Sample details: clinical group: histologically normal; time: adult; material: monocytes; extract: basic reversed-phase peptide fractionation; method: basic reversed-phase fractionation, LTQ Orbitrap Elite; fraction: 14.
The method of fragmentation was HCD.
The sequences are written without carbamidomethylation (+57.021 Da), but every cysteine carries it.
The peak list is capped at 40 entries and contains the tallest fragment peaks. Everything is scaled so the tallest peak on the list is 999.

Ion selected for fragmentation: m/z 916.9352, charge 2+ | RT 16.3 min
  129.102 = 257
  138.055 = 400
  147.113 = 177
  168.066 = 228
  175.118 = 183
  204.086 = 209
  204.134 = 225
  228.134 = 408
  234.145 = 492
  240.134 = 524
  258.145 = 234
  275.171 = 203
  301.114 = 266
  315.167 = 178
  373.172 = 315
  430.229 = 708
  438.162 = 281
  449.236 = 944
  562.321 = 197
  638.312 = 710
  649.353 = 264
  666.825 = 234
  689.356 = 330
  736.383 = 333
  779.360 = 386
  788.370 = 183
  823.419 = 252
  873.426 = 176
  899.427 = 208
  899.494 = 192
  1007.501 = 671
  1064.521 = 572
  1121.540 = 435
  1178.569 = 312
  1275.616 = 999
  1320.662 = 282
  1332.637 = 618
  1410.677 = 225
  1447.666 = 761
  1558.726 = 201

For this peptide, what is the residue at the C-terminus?
Lysine (K).

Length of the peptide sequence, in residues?
A total of 21 residues.

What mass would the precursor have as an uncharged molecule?
Neutral mass: 1831.856 Da; formula: (m/z − 1.00728) × 2.

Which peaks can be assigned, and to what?
y1 +K = 147.11, y2 +S = 234.15, y5 +GSA = 449.24, y6 +I = 562.32, y7 +S = 649.35, y8 +S = 736.38, y9 +S = 823.42, y11 +PS = 1007.50, y12 +G = 1064.52, y13 +G = 1121.54, y14 +G = 1178.57, y15 +P = 1275.62, y15 2+ = 638.31, y16 +G = 1332.64, y16 2+ = 666.83, y17 +N[+0.9840] = 1447.67, y18 2+ +Q = 788.37, b3 +ASV = 258.15, y1-H2O = 129.10, y18-H2O 2+ = 779.36, b3-H2O = 240.13, internal VQ = 228.13, internal QN[+0.9840]G = 301.11, internal SVQ = 315.17

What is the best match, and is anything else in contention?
{"ASVQN[+0.9840]GPGGGPSSSSIGSASK": 0.99}

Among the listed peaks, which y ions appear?
y1, y2, y5, y6, y7, y8, y9, y11, y12, y13, y14, y15, y16, y17 and y18.

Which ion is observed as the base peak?
Assignment for m/z 1275.616: y15, i.e. the last 15 residues (PGGGPSSSSIGSASK), charge 1+.